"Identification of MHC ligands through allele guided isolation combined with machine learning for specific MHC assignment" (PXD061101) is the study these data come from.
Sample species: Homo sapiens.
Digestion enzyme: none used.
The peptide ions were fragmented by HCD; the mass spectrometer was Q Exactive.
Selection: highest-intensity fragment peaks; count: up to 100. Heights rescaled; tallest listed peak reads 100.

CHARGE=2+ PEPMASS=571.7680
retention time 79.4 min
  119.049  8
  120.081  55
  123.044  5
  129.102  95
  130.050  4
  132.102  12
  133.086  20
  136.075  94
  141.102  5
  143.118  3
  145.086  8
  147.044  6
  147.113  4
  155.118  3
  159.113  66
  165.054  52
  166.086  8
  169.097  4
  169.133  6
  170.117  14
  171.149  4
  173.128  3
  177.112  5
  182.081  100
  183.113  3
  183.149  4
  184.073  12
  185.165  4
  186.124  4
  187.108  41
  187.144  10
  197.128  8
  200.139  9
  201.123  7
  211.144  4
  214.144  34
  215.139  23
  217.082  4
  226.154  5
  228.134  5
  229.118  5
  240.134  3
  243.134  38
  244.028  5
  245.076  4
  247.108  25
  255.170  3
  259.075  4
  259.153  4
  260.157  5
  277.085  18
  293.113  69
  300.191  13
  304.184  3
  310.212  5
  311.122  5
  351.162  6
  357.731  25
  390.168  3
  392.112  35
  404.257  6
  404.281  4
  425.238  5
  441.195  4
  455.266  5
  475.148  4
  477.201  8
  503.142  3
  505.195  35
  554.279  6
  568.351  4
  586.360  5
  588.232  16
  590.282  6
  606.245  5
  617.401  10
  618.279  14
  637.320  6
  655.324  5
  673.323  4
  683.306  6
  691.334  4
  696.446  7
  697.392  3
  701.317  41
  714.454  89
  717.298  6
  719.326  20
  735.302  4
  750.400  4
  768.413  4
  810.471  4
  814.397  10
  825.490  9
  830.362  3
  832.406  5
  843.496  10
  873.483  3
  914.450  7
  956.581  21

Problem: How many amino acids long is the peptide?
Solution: Length: 9 residues.

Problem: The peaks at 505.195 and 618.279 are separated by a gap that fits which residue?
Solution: Between the peaks lies a gap of 113.084, matching leucine or isoleucine (L/I), for which the residue mass is 113.084.

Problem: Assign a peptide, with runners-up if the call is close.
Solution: M[+15.9949]EDLLTLEY, confident, 99%

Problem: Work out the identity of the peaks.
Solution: {"182.08": "y(1)", "136.08": "immonium Y", "293.11": "y(2)-H2O", "701.32": "b(6)-H2O", "392.11": "b(3)", "505.20": "b(4)", "719.33": "b(6)", "277.09": "b(2)", "618.28": "b(5)", "814.40": "b(7)-H2O", "477.20": "a(4)", "554.28": "b(5)-CH4SO", "590.28": "a(5)", "311.12": "y(2)", "655.32": "b(6)-CH4SO", "832.41": "b(7)", "768.41": "b(7)-CH4SO", "259.08": "b(2)-H2O", "691.33": "a(6)", "441.20": "b(4)-CH4SO"}

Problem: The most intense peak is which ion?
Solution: mz=182.081; ion=y(1); description=the last residue (Y), charge 1+

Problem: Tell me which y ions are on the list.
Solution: y1 and y2.